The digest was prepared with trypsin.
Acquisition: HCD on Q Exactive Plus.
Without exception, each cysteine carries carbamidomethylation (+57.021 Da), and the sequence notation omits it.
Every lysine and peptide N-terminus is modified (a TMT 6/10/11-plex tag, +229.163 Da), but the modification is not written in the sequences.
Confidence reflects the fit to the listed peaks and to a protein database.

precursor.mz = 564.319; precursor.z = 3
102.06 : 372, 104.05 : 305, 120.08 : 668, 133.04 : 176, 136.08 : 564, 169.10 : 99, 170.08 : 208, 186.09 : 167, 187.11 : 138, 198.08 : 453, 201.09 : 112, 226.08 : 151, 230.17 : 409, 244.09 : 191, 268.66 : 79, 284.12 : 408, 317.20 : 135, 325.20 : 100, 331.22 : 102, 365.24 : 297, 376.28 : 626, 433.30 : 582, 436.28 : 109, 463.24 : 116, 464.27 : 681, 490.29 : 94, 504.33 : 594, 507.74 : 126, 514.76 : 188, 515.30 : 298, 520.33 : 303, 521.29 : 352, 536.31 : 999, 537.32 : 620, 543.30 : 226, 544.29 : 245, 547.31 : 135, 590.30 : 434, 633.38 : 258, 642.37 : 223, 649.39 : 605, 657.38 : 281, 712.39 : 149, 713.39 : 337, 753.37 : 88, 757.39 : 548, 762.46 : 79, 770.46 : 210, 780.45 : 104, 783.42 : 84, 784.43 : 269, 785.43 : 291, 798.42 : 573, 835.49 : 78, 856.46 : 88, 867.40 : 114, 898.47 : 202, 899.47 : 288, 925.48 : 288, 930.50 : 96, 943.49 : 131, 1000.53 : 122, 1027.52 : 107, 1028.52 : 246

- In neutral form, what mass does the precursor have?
  The calculation (m/z − 1.00728) × 3 returns 1689.935 Da.

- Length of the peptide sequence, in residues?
  A total of 11 residues.

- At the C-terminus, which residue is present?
  K (lysine).

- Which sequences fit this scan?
  TPDVDVSVICK (0.99)

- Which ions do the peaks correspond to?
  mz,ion
376.28,y1+
536.31,y2+
268.66,y2++
649.39,y3+
325.20,y3++
835.49,y5+
331.22,b1+
543.30,b3+
642.37,b4+
757.39,b5+
856.46,b6+
943.49,b7+
925.48,b7-H2O+
515.30,a3+
133.04,imm C(cam)
230.17,tag ion

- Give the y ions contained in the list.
  y1, y2, y3 and y5.